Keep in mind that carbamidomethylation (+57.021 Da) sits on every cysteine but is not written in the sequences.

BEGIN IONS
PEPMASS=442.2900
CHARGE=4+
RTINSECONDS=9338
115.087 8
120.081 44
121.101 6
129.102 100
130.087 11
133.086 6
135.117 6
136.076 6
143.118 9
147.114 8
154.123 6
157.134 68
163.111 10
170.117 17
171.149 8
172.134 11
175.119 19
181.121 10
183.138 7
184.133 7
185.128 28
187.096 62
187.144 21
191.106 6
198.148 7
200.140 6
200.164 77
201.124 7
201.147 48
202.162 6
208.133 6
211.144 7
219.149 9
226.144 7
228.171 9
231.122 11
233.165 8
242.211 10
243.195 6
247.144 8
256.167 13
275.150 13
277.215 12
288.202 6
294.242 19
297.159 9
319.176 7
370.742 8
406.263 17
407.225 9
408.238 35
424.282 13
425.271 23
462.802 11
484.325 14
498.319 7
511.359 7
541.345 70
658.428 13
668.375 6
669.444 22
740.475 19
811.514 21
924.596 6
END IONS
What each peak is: 541.345: y5, 157.134: a2, 120.081: Imm-F, 185.128: b2, 669.444: y6, 811.514: y8, 175.119: y1, 740.475: y7, 406.263: y8^2, 484.325: y4, 658.428: b6, 256.167: int ALA, 462.802: y9^2, 370.742: y7^2, 498.319: y10^2, 511.359: b5, 288.202: y2, 924.596: y9
Sequence: AIVKVFLALAAKGPVLR 99%
Modifications: none
Molecular formula: C85H148N22O18
Mass error: -1.9 ppm
Bonds covered: 12 of 16
Protein match: DNA-dependent protein kinase catalytic subunit (PRKDC, P78527)
Residues: 460-476
Organism: Homo sapiens
Order not shown by the fragments: A1-I2, V3-V5, P14-V15

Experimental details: Species sampled: Homo sapiens. Conditions of this sample: material: peripheral blood mononuclear cells; treatment: untreated control; extract: nuclear proteins; method: Q Exactive LC-MS/MS. Proteins were cut into peptides with trypsin. The spectra were recorded with HCD fragmentation.